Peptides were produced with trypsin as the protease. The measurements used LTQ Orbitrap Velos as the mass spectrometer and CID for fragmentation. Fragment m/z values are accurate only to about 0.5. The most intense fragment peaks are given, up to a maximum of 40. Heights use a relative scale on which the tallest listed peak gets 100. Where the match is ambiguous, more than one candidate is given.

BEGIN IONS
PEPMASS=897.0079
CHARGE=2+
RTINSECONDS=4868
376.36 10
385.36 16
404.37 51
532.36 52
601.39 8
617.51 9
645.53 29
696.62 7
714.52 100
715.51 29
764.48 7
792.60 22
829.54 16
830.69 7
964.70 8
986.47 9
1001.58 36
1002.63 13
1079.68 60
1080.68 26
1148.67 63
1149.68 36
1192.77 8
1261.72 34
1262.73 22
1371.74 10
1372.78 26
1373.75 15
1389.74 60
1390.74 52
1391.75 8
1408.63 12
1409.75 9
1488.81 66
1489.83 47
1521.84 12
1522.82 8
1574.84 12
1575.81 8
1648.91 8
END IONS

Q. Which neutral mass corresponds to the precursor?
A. 1792.001 Da, found by subtracting 1.00728 from the m/z and multiplying the difference by 2.

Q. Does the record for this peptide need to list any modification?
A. Yes, this peptide carries an iTRAQ 8-plex tag on the N-terminus.

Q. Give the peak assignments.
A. 376.36 (a1) | 385.36 (y3) | 404.37 (b1) | 532.36 (b2) | 601.39 (y5) | 617.51 (a3) | 645.53 (b3) | 696.62 (y6-H2O) | 714.52 (y6) | 715.51 (y6 isotope) | 764.48 (a4) | 792.60 (b4) | 829.54 (y7) | 830.69 (y7 isotope) | 964.70 (b6) | 1001.58 (y9) | 1002.63 (y9 isotope) | 1079.68 (b7) | 1080.68 (b7 isotope) | 1148.67 (y10) | 1149.68 (y10 isotope) | 1192.77 (b8) | 1261.72 (y11) | 1371.74 (y12-H2O) | 1372.78 (y12-NH3) | 1373.75 (y12-NH3 isotope) | 1389.74 (y12) | 1390.74 (y12 isotope) | 1521.84 (b11) | 1522.82 (b11 isotope)

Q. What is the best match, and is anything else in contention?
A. (itraq8)-VQIFTADLSEIPR [very strong, 99%]